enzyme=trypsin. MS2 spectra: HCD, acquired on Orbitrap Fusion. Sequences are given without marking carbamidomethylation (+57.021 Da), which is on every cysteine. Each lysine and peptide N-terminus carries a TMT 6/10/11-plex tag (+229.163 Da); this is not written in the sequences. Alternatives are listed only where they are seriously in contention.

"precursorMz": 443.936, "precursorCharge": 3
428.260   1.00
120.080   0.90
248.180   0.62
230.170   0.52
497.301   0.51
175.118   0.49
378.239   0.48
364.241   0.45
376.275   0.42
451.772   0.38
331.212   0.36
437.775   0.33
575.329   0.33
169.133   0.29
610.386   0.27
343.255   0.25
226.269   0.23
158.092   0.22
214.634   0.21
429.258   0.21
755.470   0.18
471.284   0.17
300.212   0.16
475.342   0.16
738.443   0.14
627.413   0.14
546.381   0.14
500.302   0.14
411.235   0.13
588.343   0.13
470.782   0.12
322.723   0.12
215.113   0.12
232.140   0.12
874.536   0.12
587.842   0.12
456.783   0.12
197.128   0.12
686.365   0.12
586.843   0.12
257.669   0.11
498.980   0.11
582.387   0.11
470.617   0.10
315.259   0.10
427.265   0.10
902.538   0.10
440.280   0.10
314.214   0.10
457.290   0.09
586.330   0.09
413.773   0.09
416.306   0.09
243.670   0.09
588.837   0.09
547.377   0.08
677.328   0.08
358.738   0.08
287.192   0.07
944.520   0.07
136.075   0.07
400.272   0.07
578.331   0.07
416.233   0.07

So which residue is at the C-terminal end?
Arginine, R.

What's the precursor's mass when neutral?
Computed: 1328.786 Da. Method: (m/z − 1.00728) × 3.

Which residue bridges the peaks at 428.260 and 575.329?
Gap: 147.069 | Match: phenylalanine (F) | Residue mass: 147.068

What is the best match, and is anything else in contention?
RAGLQFPVGR
Confidence in the match: secure

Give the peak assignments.
175.118	y1
232.140	y2
428.260	y4
214.634	y4(2+)
575.329	y5
944.520	y9
257.669	b3(2+)
627.413	b4
755.470	b5
378.239	b5(2+)
902.538	b6
451.772	b6(2+)
500.302	b7(2+)
158.092	y1-NH3
215.113	y2-NH3
411.235	y4-NH3
686.365	y6-NH3
440.280	b2-NH3
497.301	b3-NH3
610.386	b4-NH3
738.443	b5-NH3
169.133	internal PV-CO
197.128	internal PV
120.080	F immonium
230.170	tag ion

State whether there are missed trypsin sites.
The enzyme failed to cut after R1, giving a count of 1.

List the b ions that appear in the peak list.
b3, b4, b5, b6 and b7.